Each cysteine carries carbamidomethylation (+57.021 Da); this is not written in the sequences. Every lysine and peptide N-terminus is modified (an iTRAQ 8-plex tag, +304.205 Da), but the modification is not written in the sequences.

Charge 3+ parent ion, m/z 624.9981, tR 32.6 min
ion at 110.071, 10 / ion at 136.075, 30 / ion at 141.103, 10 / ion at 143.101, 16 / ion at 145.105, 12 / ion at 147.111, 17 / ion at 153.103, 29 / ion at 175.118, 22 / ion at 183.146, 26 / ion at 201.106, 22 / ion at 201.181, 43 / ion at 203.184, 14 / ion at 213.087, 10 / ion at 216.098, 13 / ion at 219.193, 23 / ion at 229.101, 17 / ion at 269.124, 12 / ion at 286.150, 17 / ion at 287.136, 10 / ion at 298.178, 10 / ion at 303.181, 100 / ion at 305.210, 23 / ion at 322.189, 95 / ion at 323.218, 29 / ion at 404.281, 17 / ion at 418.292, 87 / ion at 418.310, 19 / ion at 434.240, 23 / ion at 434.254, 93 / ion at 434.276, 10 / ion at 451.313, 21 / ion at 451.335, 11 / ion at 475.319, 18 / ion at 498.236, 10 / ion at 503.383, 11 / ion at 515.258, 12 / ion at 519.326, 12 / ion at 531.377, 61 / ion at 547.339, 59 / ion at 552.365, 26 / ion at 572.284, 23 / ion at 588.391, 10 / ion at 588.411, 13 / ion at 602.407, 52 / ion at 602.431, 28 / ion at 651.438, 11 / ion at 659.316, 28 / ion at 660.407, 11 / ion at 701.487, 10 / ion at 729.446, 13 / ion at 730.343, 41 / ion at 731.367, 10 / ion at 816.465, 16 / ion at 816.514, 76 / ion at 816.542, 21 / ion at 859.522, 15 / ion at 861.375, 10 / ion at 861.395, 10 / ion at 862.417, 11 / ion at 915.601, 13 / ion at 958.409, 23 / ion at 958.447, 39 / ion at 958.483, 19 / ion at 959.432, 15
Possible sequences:
* LLAVDVPMASGPDQR	0.99
PTMs: only the fixed ones
Molecular formula: C74[13C]7H137N22[15N]O25S
Calculated mass: 1872.0082 Da
Error: -19.0 ppm
Intensity explained: 38%
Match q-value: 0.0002
Explained peaks:
- 175.118: y1
- 216.098: internal-ASG
- 286.150: y2-NH3
- 303.181: y2
- 418.292: b1
- 498.236: y4-NH3
- 503.383: a2
- 515.258: y4
- 531.377: b2
- 572.284: y5
- 602.407: b3
- 659.316: y6
- 701.487: b4
- 730.343: y7
- 816.514: b5
- 861.395: y8
- 958.447: y9

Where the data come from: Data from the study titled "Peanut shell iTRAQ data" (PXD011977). The sample was sourced from Arachis hypogaea. Recorded for this sample: run type: fraction series; material: shell; extract: high-pH reversed-phase peptide fraction; itraq channels: mixed treatment conditions. Digestion: trypsin. Source instrument: TripleTOF 5600.